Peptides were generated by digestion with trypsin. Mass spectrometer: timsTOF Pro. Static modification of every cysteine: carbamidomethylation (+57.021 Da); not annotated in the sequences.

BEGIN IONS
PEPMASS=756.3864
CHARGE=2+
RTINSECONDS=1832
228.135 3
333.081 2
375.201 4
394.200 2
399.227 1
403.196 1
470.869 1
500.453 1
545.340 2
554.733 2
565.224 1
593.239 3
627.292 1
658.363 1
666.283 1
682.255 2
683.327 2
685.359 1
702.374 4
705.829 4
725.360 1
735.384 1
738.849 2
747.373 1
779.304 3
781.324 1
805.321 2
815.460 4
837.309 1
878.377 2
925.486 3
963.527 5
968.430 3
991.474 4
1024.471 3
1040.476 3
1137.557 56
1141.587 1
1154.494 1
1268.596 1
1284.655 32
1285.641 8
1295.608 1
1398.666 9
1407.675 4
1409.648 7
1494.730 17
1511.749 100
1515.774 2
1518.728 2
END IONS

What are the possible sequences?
{"LNFPDENHWVLK": "probable"}

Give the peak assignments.
y4: 545.340
y7 +ENH: 925.486
y9 +PD: 1137.557
y10 +F: 1284.655
y11 +N: 1398.666
b2 +LN: 228.135
b3 +F: 375.201
b11++: 683.327
precursor-H2O++: 747.373
precursor: 1511.749
internal PDENHW: 779.304